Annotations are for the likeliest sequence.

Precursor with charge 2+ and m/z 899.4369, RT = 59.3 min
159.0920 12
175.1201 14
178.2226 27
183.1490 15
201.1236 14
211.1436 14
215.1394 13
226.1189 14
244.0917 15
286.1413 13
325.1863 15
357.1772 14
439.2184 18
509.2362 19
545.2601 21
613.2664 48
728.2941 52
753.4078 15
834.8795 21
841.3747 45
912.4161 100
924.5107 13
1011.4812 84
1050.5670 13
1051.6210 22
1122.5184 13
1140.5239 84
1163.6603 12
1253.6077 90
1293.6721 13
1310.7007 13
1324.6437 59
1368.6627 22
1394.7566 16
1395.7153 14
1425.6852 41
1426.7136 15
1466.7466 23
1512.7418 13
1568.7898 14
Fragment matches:
m/z 439.2184: y3 +YEK
m/z 613.2664: y4 +C(pam)
m/z 728.2941: y5 +D
m/z 841.3747: y6 +I
m/z 912.4161: y7 +A
m/z 1011.4812: y8 +V
m/z 1140.5239: y9 +E
m/z 1253.6077: y10 +L
m/z 1324.6437: y11 +A
m/z 1425.6852: y12 +T
m/z 1512.7418: y13 +S
m/z 286.1413: b3 +GDL
m/z 545.2601: b6 +STA
m/z 1122.5184: y9-H2O
m/z 201.1236: internal LS
Candidates, best first:
1) GDLSTALEVAIDC(pam)YEK	90%
Chemical formula: C77H124N18O29S; Monoisotopic mass: 1796.8502 Da; Precursor error: +5.0 ppm; Intensity explained: 63%; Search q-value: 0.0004; Observed mass: 1796.859 Da; Stretches of unproven order: G1-L3, Y14-K16

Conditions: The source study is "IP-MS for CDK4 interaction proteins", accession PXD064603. The sample is from Homo sapiens. Recorded for this sample: strain: HEK-293T; material: cells; genotype: Flag empty vector; treatment: anti-Flag immunoprecipitation; time: 48 h after transfection; extract: Flag M2-agarose pull-down, SDS-PAGE. The proteins had been digested by trypsin. Acquisition: HCD on Orbitrap Fusion Lumos.